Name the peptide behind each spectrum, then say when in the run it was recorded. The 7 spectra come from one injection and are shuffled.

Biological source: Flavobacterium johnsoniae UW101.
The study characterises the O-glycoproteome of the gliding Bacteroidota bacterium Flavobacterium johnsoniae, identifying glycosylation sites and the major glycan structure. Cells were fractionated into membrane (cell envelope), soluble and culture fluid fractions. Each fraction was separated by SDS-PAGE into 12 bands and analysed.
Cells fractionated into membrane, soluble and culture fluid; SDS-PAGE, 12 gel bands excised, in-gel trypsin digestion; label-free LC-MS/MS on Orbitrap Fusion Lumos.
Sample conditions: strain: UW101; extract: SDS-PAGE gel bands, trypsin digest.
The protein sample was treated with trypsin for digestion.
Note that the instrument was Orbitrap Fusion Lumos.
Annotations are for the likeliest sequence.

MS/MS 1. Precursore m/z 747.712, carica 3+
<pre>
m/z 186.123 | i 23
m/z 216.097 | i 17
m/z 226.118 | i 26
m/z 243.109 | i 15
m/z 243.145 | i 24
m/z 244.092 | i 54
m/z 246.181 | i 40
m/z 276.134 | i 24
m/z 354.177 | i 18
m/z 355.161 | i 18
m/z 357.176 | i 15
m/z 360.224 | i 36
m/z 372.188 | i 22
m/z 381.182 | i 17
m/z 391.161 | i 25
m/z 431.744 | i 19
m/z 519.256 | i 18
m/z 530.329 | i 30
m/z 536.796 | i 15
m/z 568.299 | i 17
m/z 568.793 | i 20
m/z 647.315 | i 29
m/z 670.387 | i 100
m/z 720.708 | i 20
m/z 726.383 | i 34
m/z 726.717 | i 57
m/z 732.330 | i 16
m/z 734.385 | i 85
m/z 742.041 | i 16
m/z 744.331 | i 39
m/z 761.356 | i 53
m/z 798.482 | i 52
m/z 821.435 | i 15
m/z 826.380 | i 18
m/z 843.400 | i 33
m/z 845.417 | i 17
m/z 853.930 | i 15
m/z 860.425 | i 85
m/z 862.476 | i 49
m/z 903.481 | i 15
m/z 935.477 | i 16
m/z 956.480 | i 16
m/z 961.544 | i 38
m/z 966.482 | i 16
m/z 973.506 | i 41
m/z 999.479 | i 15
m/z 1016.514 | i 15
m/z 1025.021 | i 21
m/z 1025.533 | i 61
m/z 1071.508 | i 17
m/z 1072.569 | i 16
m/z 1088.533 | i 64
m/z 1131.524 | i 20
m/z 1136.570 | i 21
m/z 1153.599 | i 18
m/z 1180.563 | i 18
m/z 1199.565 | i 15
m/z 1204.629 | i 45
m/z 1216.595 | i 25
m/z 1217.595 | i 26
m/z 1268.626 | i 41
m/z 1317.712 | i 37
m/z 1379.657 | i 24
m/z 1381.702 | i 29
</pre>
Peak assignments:
  186.12 int. KG
  216.10 int. NE-CO
  226.12 b2-NH3
  243.11 int. QN
  243.15 b2
  244.09 int. NE
  246.18 y2
  276.13 int. FQ
  354.18 b3-H2O
  355.16 b3-NH3
  357.18 int. LDQ
  360.22 y3
  372.19 b3
  381.18 b6^2
  391.16 int. NEF
  431.74 y8^2
  519.26 b4
  530.33 y5
  568.79 y10-NH3^2
  647.32 b5
  670.39 y7-CH4SO
  726.38 parent-CH4SO^3
  726.72 parent-CH4SO^3 13C
  734.39 y7
  742.04 parent-NH3^3
  744.33 b6-NH3
  761.36 b6
  798.48 y8-CH4SO
  843.40 b7-NH3
  860.43 b7
  862.48 y8
  903.48 y16-CH4SO^2
  935.48 y16^2
  956.48 b8-NH3
  961.54 y9-CH4SO
  973.51 b8
  1071.51 b9-NH3
  1088.53 b9
  1136.57 y10-NH3
  1153.60 y10
  1199.57 b10-NH3
  1204.63 y11-CH4SO
  1216.60 b10
  1217.60 b10 13C
  1268.63 y11
  1317.71 y12-CH4SO
  1379.66 b11
  1381.70 y12
Best match: KNEFQNVLDQYKGM[+15.9949]GLNVK
Est. probability: 0.99
tR = 36.0 min

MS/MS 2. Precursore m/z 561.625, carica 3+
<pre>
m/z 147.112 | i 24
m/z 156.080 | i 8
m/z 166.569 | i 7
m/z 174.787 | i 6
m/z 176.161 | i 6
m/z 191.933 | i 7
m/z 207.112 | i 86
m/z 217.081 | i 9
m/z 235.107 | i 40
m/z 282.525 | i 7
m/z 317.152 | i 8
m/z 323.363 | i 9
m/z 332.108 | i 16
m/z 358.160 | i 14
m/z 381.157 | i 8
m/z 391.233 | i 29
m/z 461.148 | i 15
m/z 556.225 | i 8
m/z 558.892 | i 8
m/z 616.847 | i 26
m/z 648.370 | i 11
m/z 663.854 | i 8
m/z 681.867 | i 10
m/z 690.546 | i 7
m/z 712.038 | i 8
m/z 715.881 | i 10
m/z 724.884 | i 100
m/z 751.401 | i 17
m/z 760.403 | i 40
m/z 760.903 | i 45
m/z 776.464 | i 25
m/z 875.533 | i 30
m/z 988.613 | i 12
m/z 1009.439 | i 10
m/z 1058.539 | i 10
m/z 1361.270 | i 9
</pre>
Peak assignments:
  147.11 y1
  207.11 a2
  217.08 int. SE
  235.11 b2
  332.11 int. SED
  358.16 int. DEI
  391.23 y3
  461.15 int. SEDE
  616.85 y10^2
  648.37 y5
  715.88 y12-H2O^2
  724.88 y12^2
  751.40 y13-H2O^2
  760.40 y13^2
  760.90 y13^2 13C
  776.46 y6
  875.53 y7
  988.61 y8
Best match: YASEDEIVKKEPFK
Est. probability: 0.99
tR = 27.8 min

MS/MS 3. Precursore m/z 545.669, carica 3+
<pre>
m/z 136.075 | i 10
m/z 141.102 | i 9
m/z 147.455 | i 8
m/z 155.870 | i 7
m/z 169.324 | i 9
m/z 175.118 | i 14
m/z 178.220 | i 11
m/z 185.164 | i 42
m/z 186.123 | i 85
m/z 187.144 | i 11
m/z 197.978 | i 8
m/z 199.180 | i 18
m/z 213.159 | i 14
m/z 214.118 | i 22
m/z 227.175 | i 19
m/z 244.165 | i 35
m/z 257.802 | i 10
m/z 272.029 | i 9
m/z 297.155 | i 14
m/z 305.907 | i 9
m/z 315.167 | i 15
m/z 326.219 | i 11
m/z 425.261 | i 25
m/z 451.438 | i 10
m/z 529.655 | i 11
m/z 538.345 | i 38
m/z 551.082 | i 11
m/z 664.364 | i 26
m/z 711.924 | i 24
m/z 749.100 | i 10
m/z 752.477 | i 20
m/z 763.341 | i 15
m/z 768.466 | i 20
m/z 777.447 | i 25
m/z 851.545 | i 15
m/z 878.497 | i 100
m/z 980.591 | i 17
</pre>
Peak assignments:
  175.12 y1
  185.16 a2
  213.16 b2
  326.22 y5^2
  425.26 y3
  538.35 y4
  711.92 y12^2
  752.48 y6
  768.47 y13^2
  851.55 y7
  980.59 y8
Best match: VLLNSKEVTIILHR
Est. probability: 0.99
Likely interfering peptide: NVTLGYSLPK (2+), giving b2 214.12, y2 244.17, b3 315.17, y6 664.36, y7 777.45, y8 878.50
tR = 35.8 min

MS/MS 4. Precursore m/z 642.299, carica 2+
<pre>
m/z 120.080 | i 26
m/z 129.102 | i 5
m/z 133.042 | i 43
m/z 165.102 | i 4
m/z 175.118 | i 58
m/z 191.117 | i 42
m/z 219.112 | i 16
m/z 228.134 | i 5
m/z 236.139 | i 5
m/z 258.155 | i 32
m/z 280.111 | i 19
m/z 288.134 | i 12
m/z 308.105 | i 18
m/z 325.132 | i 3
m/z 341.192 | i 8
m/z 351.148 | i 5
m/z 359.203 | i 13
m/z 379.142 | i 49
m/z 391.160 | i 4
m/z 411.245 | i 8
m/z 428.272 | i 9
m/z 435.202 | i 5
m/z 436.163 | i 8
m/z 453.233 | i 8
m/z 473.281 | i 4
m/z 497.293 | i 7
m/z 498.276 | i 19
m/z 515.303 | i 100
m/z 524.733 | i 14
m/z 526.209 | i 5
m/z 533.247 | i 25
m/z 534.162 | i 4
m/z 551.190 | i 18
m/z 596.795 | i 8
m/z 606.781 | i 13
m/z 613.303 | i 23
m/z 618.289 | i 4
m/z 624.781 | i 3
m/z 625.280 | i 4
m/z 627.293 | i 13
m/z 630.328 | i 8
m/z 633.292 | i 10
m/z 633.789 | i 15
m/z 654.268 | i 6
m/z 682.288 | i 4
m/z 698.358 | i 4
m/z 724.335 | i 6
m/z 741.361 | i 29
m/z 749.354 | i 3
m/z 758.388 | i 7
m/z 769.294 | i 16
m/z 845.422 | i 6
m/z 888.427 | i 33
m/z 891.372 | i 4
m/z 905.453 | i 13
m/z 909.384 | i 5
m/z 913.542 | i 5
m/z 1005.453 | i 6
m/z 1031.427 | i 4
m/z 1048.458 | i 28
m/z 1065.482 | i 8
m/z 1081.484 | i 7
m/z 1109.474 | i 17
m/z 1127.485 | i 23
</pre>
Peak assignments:
  120.08 immonium F
  133.04 immonium C(cam)
  175.12 y1
  191.12 a2
  219.11 b2
  280.11 int. FC[+57.0215]-CO
  308.11 int. FC[+57.0215]
  341.19 int. SPR
  351.15 a3
  379.14 b3
  391.16 int. FQD
  411.25 y3-NH3
  428.27 y3
  436.16 int. C[+57.0215]FQ
  453.23 y7^2
  497.29 y4-H2O
  498.28 y4-NH3
  515.30 y4
  524.73 y8-NH3^2
  526.21 b4
  533.25 y8^2
  551.19 int. C[+57.0215]FQD
  606.78 y9^2
  613.30 y5-NH3
  630.33 y5
  633.29 parent-H2O^2
  633.79 parent-NH3^2
  654.27 b5
  741.36 y6-NH3
  758.39 y6
  769.29 b6
  888.43 y7-NH3
  905.45 y7
  1048.46 y8-NH3
  1065.48 y8
  1081.48 a9
  1109.47 b9
Best match: AFC[+57.0215]FQDSPRR
Est. probability: 0.99
tR = 26.0 min

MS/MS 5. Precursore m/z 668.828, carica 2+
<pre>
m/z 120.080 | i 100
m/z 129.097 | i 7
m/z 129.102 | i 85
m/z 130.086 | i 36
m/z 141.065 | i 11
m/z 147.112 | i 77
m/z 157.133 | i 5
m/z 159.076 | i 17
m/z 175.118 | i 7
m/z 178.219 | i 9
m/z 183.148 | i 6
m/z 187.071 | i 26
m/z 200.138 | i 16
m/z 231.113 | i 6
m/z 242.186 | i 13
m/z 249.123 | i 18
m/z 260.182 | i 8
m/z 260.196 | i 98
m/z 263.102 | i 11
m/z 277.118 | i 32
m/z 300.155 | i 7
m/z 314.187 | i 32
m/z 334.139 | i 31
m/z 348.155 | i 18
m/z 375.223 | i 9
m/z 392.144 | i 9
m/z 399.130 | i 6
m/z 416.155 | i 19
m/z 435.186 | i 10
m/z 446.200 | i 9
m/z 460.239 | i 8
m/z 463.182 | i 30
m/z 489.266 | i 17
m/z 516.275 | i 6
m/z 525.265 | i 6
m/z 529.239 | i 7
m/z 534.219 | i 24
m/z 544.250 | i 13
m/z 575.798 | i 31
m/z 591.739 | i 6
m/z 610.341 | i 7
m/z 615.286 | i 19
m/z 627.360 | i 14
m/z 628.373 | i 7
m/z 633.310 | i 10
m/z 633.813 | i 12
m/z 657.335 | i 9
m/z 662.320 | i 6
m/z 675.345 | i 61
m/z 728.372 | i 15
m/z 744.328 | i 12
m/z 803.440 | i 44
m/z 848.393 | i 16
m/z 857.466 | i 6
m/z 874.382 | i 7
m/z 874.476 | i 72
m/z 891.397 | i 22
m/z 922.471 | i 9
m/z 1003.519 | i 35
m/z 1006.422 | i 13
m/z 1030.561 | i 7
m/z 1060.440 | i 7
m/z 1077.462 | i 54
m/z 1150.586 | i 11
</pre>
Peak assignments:
  120.08 immonium F
  129.10 y1-H2O
  130.09 y1-NH3
  147.11 y1
  159.08 a2
  187.07 b2
  200.14 int. AK
  242.19 y2-H2O
  249.12 int. FE-CO
  260.20 y2
  263.10 int. DF
  277.12 int. FE
  334.14 b3
  348.16 int. FEA
  375.22 y3
  392.14 int. DFE
  416.16 int. WND
  435.19 a4
  463.18 b4
  489.27 y4
  529.24 int. WNDI
  534.22 b5
  544.25 int. KWND
  575.80 y9^2
  633.31 y10^2
  633.81 y10^2 13C
  657.34 y5-H2O
  675.35 y5
  803.44 y6
  848.39 b7
  874.48 y7
  1003.52 y8
  1060.44 b9-NH3
  1077.46 b9
  1150.59 y9
Best match: ADFEAKWNDIK
Est. probability: 0.99
tR = 31.7 min

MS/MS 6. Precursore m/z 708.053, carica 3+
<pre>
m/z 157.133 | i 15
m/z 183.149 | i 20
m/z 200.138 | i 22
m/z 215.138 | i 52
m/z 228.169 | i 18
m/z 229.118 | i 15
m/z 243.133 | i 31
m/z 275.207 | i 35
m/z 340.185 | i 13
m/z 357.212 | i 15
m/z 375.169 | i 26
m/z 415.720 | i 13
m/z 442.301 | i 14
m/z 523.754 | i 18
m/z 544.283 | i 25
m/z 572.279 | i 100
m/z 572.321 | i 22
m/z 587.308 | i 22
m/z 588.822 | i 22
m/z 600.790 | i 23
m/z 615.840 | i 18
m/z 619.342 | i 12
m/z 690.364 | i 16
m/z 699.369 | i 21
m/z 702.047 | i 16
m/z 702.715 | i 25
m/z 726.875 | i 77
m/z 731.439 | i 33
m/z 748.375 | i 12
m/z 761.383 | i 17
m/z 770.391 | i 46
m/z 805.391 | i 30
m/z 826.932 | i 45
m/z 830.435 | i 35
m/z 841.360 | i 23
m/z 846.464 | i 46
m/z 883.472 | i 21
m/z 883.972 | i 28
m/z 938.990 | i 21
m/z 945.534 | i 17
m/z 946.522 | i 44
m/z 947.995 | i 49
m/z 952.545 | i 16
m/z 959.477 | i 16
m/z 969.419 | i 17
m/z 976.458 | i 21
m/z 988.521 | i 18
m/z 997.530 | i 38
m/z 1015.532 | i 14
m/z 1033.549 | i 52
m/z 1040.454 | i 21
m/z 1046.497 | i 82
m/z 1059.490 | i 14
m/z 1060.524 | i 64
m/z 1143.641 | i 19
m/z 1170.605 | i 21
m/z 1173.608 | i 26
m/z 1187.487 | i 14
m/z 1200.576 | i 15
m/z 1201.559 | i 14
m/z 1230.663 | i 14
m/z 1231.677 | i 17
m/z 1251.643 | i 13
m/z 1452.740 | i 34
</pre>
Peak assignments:
  228.17 b2
  275.21 y2
  340.19 b3-NH3
  357.21 b3
  415.72 y7-NH3^2
  588.82 b11^2
  619.34 y5
  702.05 parent-H2O^3
  726.88 y13^2
  761.38 y14-H2O^2
  770.39 y14^2
  826.93 y15^2
  883.47 y16^2
  883.97 y16^2 13C
  938.99 y17-H2O^2
  946.52 y8
  948.00 y17^2
  952.55 b9
  988.52 b18^2
  997.53 y18^2
  1015.53 y9-H2O
  1033.55 y9
  1170.61 y10
  1452.74 y13
Best match: KVEILSPANHSVEVNTEKK
Est. probability: 0.99
Likely interfering peptide: EIITESHTISASK (2+), giving b2 243.13, y8 830.44, y9 959.48, y10 1060.52, y11 1173.61
tR = 25.5 min

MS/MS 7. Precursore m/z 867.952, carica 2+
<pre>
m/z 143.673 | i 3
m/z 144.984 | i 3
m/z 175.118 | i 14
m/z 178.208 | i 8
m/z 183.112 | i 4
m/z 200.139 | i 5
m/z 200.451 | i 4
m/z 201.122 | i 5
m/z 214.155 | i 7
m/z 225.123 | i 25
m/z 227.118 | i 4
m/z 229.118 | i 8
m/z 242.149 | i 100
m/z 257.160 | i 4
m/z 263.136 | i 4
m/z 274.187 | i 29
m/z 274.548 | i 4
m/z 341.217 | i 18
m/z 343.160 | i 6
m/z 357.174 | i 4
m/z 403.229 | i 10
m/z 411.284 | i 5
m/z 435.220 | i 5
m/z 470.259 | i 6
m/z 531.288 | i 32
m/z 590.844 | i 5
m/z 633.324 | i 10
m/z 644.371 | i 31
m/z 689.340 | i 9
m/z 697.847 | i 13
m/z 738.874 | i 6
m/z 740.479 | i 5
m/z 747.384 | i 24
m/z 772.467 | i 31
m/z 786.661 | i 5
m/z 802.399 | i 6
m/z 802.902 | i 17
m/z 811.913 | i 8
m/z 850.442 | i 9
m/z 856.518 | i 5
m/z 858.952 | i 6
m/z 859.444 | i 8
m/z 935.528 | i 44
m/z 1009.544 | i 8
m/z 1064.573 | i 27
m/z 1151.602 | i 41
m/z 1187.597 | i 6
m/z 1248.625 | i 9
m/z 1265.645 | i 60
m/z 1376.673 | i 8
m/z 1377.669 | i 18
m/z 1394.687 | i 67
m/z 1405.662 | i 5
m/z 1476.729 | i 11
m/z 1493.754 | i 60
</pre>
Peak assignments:
  175.12 y1
  201.12 int. VE-CO
  214.16 a2
  225.12 b2-NH3
  229.12 int. VE
  242.15 b2
  257.16 y2-NH3
  274.19 y2
  341.22 b3
  343.16 int. VEN
  357.17 int. QVE
  403.23 y3
  470.26 b4
  531.29 y4
  633.32 y10^2
  644.37 y5
  689.34 y11-NH3^2
  697.85 y11^2
  738.87 y12-NH3^2
  747.38 y12^2
  772.47 y6
  802.40 y13-H2O^2
  802.90 y13-NH3^2
  858.95 parent-H2O^2
  859.44 parent-NH3^2
  935.53 y7
  1064.57 y8
  1151.60 y9
  1187.60 b10-NH3
  1248.63 y10-NH3
  1265.65 y10
  1376.67 y11-H2O
  1377.67 y11-NH3
  1394.69 y11
  1476.73 y12-NH3
  1493.75 y12
Best match: LQVENSEYKIQEVR
Est. probability: 0.99
tR = 29.6 min